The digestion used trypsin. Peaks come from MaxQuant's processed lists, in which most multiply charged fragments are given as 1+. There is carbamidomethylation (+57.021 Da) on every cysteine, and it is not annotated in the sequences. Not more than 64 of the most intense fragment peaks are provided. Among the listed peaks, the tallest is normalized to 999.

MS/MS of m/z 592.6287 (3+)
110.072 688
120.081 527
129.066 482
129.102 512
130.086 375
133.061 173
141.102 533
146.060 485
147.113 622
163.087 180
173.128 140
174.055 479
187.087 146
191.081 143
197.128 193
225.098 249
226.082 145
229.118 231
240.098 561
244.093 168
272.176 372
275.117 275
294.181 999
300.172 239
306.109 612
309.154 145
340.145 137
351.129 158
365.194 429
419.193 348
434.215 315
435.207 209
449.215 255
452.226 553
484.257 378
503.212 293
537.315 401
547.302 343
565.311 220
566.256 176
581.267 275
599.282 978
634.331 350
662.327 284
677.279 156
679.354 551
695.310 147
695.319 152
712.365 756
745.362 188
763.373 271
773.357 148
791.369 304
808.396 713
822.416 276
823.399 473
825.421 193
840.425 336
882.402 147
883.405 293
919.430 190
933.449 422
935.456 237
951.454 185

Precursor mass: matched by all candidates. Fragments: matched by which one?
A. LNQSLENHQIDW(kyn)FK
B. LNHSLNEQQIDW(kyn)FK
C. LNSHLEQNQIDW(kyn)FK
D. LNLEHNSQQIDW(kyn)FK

LNHSLNEQQIDW(kyn)FK, listed as B.

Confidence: fairly high, 90%
Fragment assignments: 147.113 y1 | 294.181 y2 | 484.257 y3 | 599.282 y4 | 712.365 y5 | 840.425 y6 | 365.194 b3 | 452.226 b4 | 565.311 b5 | 679.354 b6 | 808.396 b7 | 129.102 y1-H2O | 130.086 y1-NH3 | 581.267 y4-H2O | 822.416 y6-H2O | 823.399 y6-NH3 | 951.454 y7-NH3 | 434.215 b4-H2O | 547.302 b5-H2O | 662.327 b6-NH3 | 791.369 b7-NH3 | 919.430 b8-NH3 | 537.315 a5 | 225.098 int. HS | 226.082 int. NE-H2O | 229.118 int. ID | 244.093 int. NE | 306.109 int. DW(kyn) | 419.193 int. IDW(kyn) | 110.072 imm H | 120.081 imm F